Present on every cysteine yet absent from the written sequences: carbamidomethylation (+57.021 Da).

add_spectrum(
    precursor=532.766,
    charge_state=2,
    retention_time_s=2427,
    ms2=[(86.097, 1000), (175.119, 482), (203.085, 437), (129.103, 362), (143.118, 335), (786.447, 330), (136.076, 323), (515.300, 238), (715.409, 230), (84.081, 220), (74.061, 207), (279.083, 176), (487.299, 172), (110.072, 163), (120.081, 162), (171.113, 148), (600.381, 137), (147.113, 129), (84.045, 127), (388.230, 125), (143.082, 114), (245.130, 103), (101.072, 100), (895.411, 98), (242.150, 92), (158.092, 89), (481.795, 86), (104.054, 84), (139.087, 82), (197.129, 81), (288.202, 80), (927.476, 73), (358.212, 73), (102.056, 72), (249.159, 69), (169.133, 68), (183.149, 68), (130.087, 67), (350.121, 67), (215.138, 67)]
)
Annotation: 175.119 -> y1+ +R; 388.230 -> y4+ +AAA; 487.299 -> y5+ +V; 600.381 -> y6+ +L; 715.409 -> y7+ +D; 358.212 -> y7++; 786.447 -> y8+ +A; 279.083 -> b2+ +M[Oxidation]M; 350.121 -> b3+ +A; 158.092 -> y1-NH3+; 143.082 -> internal AA; 143.118 -> internal VA-CO; 171.113 -> internal VA; 203.085 -> internal MA; 242.150 -> internal VAA; 86.097 -> imm L/I; 104.054 -> imm M
Assignment: M[Oxidation]MADLVAAAR (0.55); or MM[Oxidation]ADLVAAAR (0.40)
Protein: 4-hydroxy-tetrahydrodipicolinate synthase (dapA, Q1CZV8); Protein positions: 215-224; Species: Myxococcus xanthus

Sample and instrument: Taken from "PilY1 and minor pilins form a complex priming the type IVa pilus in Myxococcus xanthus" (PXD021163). The sample analysed here came from Myxococcus xanthus DK 1622. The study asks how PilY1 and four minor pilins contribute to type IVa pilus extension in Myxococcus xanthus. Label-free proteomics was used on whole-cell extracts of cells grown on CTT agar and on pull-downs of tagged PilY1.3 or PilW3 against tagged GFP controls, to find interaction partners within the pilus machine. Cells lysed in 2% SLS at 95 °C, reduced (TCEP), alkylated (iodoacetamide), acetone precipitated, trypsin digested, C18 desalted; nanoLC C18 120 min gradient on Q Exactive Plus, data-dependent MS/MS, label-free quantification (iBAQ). Recorded for this sample: strain: DK1622 derivative. The protein sample was treated with trypsin for digestion.